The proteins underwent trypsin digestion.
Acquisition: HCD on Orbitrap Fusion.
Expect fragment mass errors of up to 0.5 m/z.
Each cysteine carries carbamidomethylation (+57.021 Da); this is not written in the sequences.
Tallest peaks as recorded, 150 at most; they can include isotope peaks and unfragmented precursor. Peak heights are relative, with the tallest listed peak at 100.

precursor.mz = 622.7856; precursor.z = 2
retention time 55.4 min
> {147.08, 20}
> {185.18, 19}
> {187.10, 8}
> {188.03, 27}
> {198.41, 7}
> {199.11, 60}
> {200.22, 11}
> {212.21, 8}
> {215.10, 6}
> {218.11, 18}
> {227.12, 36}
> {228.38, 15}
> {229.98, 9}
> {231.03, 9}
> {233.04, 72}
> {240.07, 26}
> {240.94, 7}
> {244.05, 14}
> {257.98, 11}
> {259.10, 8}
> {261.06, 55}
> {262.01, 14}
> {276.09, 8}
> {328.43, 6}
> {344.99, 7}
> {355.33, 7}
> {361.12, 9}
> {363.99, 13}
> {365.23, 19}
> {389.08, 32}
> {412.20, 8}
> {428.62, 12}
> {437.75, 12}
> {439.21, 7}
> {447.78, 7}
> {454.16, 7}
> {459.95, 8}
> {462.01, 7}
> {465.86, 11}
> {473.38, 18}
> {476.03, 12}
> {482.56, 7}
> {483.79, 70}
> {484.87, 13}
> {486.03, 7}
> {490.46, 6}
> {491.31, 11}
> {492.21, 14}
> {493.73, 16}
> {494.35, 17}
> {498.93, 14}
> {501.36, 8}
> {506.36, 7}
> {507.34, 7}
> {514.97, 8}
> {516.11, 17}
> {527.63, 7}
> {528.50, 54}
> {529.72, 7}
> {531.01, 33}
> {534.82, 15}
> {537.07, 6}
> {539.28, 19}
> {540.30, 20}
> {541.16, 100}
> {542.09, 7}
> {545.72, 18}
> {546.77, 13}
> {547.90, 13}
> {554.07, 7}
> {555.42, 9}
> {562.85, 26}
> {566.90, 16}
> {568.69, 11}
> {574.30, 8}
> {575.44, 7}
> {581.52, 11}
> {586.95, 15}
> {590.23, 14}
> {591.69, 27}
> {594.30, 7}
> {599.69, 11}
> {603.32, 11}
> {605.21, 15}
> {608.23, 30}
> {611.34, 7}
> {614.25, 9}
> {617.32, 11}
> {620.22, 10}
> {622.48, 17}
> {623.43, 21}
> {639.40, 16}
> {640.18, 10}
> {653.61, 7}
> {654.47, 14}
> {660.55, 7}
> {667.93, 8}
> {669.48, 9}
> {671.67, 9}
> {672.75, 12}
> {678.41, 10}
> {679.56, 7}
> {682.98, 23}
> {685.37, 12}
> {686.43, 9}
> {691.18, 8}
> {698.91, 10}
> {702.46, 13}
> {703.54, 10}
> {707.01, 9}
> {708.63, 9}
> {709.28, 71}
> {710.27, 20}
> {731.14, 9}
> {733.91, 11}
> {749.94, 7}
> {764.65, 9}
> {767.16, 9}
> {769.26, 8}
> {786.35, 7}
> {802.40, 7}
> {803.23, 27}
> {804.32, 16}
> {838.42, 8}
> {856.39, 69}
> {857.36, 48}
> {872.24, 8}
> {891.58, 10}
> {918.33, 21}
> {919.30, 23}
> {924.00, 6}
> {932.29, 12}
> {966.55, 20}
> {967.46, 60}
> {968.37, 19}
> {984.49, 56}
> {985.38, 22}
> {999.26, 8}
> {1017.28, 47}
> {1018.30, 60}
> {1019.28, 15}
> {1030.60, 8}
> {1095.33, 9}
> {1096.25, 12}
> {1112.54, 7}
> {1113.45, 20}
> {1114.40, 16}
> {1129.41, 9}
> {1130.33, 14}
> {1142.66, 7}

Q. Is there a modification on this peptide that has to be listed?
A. Nope.

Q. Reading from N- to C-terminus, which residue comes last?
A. Lysine (K)

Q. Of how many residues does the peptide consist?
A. 10 residues long.

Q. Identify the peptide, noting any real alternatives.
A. MEQFTNEFAK, probability 0.99

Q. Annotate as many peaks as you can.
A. y1 (147.08), y2 (218.11), a2 (233.04), b2 (261.06), y6²⁺ (355.33), a3 (361.12), y3 (365.23), b3 (389.08), y4 (494.35), y5-H2O (590.23), y5 (608.23), b5-NH3 (620.22), y6 (709.28), y6 iso1 (710.27), y7 (856.39), y7 iso1 (857.36), y8 (984.49), y8 iso1 (985.38), y9 (1113.45), y9 iso1 (1114.40)

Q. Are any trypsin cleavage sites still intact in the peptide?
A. None present.

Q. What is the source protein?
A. Uncharacterized protein (HMPREF0389_01034, D6GQQ9), residues 19 to 28.

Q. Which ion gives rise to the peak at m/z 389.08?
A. That peak, m/z 389.08, is b3: the first 3 residues (MEQ), charge 1+.

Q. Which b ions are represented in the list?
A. b2 and b3.